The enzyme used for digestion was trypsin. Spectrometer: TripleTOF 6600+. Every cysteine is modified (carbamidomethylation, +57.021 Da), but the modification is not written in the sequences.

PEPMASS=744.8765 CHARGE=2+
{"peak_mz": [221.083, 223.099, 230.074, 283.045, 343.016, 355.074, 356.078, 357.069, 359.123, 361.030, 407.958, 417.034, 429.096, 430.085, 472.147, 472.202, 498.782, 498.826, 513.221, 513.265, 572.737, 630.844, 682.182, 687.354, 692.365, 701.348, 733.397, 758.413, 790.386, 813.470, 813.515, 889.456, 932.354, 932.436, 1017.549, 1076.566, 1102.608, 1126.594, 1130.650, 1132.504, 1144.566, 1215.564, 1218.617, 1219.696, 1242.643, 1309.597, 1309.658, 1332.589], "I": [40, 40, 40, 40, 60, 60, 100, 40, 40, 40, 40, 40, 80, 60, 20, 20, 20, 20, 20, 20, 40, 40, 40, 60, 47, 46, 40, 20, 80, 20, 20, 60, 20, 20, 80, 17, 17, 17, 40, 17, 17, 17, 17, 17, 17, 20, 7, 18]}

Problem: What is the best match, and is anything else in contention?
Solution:
#1 DNEIKVIECNVR	0.99

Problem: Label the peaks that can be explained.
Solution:
mz,ion
790.39,y6
889.46,y7
1017.55,y8
687.35,y11++
230.07,b2
359.12,b3
472.20,b4
1215.56,b10
1242.64,y10-NH3

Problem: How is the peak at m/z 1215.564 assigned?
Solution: m/z 1215.564 is b10: the first 10 residues (DNEIKVIECN), charge 1+.

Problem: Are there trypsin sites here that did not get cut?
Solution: 1 in total, after K5.